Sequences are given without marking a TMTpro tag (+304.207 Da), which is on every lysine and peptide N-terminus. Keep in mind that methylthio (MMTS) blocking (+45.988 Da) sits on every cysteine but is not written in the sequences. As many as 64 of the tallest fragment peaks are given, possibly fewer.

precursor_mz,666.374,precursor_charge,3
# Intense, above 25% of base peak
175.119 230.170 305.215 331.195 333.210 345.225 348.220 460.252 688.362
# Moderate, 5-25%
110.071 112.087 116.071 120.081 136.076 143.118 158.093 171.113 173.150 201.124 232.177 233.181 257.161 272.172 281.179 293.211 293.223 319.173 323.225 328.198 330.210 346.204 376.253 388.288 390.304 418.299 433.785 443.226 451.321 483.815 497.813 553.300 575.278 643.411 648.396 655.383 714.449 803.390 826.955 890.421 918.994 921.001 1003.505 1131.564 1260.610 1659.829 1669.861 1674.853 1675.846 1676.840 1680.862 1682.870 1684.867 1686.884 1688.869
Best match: KEQISDIDDAVR
Confidence: high, 99%
Calculated monoisotopic mass: 1996.1086 Da
Cleavages seen: 10 of 11
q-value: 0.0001
Protein's organism: Homo sapiens
Observed mass: 1996.100 Da
Order not fixed by the main ion series: A10-V11
Matched peaks: imm R-NH3 = 112.087; internal AV-CO = 143.118; y1-NH3 = 158.093; internal AV = 171.113; y1 = 175.119; internal IS = 201.124; y2-NH3 = 257.161; tag ion = 305.215; y3-NH3 = 328.198; y3 = 345.225; b2^2 = 433.785; y4-NH3 = 443.226; y4 = 460.252; b3^2 = 497.813; y5 = 575.278; b6^2 = 655.383; y6 = 688.362; y7 = 803.390; b9^2 = 826.955; y8 = 890.421; y9 = 1003.505; y10 = 1131.564; y11 = 1260.610

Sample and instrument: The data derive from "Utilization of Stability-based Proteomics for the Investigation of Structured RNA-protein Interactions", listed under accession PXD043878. Source organism: Homo sapiens. Experimental condition: strain: LNCaP; material: nuclear lysate. Proteins were subjected to digestion with trypsin. MS instrument: Orbitrap Exploris 480 | fragmentation: HCD.